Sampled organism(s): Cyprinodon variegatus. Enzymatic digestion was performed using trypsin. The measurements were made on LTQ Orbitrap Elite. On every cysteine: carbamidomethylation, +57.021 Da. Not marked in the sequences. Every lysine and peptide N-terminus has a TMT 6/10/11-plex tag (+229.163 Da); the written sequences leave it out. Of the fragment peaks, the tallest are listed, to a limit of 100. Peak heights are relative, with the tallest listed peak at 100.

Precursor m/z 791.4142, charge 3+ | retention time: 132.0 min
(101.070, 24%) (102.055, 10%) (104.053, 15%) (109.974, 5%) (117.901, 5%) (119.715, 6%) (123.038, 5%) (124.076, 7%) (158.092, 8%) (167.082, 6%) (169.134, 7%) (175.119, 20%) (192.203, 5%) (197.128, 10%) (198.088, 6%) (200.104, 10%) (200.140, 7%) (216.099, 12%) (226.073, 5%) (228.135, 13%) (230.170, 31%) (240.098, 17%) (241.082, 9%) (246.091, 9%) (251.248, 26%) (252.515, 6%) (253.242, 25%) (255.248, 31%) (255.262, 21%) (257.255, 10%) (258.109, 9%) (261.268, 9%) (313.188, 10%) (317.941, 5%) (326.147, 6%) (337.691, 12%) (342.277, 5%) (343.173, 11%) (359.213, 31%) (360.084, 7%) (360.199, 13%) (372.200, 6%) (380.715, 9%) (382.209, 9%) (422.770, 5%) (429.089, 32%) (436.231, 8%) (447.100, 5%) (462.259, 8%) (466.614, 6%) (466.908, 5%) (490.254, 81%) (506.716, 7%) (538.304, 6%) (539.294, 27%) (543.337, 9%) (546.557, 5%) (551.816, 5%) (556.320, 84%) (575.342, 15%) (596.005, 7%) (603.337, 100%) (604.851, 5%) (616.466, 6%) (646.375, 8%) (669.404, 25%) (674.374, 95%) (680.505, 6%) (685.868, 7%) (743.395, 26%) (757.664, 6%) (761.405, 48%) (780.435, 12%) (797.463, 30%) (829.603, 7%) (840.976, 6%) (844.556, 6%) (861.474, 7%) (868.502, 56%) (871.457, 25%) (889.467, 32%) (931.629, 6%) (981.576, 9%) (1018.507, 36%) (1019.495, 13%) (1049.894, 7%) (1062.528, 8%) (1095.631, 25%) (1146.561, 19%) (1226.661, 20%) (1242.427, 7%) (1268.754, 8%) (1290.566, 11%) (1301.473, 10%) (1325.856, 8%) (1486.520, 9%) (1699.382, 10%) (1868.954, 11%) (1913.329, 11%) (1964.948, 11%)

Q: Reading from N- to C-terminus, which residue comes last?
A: The residue is arginine (R).

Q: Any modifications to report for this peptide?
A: No, none to report.

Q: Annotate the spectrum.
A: {"175.119": "y1", "360.199": "y3", "556.320": "y5", "669.404": "y6", "797.463": "y7", "868.502": "y8", "981.576": "y9", "1095.631": "y10", "1226.661": "y11", "359.213": "b1", "490.254": "b2", "603.337": "b3", "674.374": "b4", "761.405": "b5", "889.467": "b6", "1018.507": "b7", "1146.561": "b8", "158.092": "y1-NH3", "343.173": "y3-NH3", "539.294": "y5-NH3", "780.435": "y7-NH3", "743.395": "b5-H2O", "871.457": "b6-H2O", "462.259": "a2", "575.342": "a3", "646.375": "a4", "861.474": "a6", "169.134": "internal PV-CO", "197.128": "internal PV", "198.088": "internal SQ-H2O", "200.104": "internal AQ", "200.140": "internal NL-CO", "216.099": "internal SQ", "228.135": "internal NL", "240.098": "internal QE-H2O", "246.091": "internal MN", "258.109": "internal QE", "313.188": "internal LAQ", "382.209": "internal PVGQ", "101.070": "imm Q", "102.055": "imm E", "104.053": "imm M", "230.170": "tag ion"}

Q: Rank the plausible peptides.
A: EMIASQEQMNLAQLPVGQR (secure)

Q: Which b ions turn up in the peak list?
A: b1, b2, b3, b4, b5, b6, b7 and b8.